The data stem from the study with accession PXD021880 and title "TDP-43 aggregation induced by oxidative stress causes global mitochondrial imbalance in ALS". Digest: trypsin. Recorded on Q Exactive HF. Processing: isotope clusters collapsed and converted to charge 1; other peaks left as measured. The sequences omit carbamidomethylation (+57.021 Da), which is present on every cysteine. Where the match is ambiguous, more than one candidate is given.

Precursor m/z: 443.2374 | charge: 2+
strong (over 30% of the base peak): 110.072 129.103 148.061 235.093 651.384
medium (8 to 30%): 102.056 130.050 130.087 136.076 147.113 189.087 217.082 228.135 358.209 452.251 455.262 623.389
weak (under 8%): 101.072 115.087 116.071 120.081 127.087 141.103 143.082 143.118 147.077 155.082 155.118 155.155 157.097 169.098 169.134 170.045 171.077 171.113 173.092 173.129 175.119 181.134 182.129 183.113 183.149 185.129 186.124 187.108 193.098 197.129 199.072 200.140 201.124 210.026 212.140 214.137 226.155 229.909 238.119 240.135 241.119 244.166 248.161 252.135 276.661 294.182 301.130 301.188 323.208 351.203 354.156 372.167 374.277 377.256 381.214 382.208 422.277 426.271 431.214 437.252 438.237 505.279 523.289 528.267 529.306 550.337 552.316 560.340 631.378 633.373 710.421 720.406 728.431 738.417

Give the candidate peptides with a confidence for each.
KATGPPVSE
Conf.: high

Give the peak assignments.
y1 at 148.061 | y2 at 235.093 | y4 at 431.214 | y5 at 528.267 | b2 at 200.140 | b3 at 301.188 | b4 at 358.209 | b5 at 455.262 | b5++ at 228.135 | b6 at 552.316 | b6++ at 276.661 | b7 at 651.384 | b8 at 738.417 | y1-H2O at 130.050 | y2-H2O at 217.082 | b2-H2O at 182.129 | b2-NH3 at 183.113 | b5-H2O at 437.252 | b5-NH3 at 438.237 | b7-H2O at 633.373 | b8-H2O at 720.406 | a7 at 623.389 | a8 at 710.421 | internal-GP-CO at 127.087 | internal-GP at 155.082 | internal-VS-H2O at 169.098 | internal-PV-CO at 169.134 | internal-AT at 173.092 | internal-VS at 187.108 | internal-PV at 197.129 | internal-GPP at 252.135 | internal-PPV at 294.182 | internal-GPPV at 351.203 | internal-PPVS at 381.214 | immonium E at 102.056

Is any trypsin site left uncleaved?
Total missed: 1 (after K1).